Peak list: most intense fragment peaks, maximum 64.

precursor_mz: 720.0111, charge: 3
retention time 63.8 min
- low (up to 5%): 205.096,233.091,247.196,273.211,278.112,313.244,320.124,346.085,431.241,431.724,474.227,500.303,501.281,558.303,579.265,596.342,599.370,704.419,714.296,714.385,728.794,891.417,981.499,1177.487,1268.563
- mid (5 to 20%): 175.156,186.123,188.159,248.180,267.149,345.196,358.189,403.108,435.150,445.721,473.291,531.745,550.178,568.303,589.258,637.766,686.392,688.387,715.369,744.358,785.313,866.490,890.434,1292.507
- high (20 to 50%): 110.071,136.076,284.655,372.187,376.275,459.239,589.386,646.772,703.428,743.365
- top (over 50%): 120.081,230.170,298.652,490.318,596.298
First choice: [TMT6plex]-DNHFFGDDDYNVNK[TMT6plex] 0.99
Error: -2.5 ppm
Explained intensity: 80%
Backbone bonds with an ion: 13 of 13
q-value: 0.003
Measured neutral mass: 2157.011 Da
Peaks accounted for: imm F 120.08; b3 596.30; y2 490.32; tag ion 230.17; b3(2+) 298.65; b9(2+) 646.77; b4(2+) 372.19; y1 376.28; imm H 110.07; imm Y 136.08; y3 589.39; b2 459.24; b4 743.37; y4 703.43; a3 568.30; b5(2+) 445.72; b1 345.20; b7(2+) 531.75; b8(2+) 589.26; y2-NH3 473.29; a4 715.37; y5 866.49; b9-H2O(2+) 637.77; int. GDDD 403.11; int. FGDD 435.15; b5 890.43; b6(2+) 474.23; int. FGD 320.12; int. YN 278.11; a2 431.24; int. FG 205.10; int. DDD 346.09

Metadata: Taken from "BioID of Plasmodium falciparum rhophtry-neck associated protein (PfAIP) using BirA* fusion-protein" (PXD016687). Material from Plasmodium falciparum was analysed. Schizont-stage infected erythrocytes purified, lysed; streptavidin pull-down of biotinylated proteins, on-bead trypsin digestion, TMT6plex labelling and pooling; nanoLC C18 (HSS T3), Q Exactive Plus, positive DDA. Experimental condition: material: schizont-infected erythrocytes; genotype: PfAIP-2xFKBP-GFP with mCherry-FRB-BirA* ligase; extract: streptavidin enrichment of biotinylated proteins; method: TMT labelling, nanoLC-MS/MS Q Exactive Plus, positive DDA; mixed samples: rapalog-treated and untreated. Digest: trypsin.